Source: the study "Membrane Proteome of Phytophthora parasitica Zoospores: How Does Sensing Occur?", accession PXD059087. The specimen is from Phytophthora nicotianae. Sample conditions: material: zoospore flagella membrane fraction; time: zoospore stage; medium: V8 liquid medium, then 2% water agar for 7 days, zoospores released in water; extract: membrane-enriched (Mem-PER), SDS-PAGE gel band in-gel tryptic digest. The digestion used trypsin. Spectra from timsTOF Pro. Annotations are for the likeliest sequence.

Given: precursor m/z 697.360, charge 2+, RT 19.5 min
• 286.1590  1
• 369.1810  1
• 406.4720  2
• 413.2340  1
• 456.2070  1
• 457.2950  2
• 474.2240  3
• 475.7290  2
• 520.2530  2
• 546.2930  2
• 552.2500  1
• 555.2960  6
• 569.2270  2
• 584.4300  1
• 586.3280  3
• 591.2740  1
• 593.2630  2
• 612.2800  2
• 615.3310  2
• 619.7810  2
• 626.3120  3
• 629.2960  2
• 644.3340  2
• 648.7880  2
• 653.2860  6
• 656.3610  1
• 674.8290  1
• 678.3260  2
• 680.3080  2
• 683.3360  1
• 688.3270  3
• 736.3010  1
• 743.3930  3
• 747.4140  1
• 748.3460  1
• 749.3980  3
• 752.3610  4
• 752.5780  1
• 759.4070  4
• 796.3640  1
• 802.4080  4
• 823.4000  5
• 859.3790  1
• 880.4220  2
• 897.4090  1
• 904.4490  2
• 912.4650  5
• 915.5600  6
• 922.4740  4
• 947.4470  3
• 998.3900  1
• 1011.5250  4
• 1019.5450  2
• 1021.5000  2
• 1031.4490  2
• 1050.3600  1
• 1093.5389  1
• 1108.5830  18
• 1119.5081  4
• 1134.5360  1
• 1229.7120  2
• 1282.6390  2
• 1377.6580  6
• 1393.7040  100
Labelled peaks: 1108.5830 is y9; 912.4650 is y7; 1011.5250 is y8; 749.3980 is y6; 586.3280 is y5; 546.2930 is y9-NH3++; 457.2950 is y4; 1093.5389 is b9
First choice: DGLPVYYERPGK [fairly high]
Modifications: none
Formula: C64H96N16O19
Monoisotopic mass: 1392.7038 Da
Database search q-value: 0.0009
Stretches of unproven order: D1-L3, P10-K12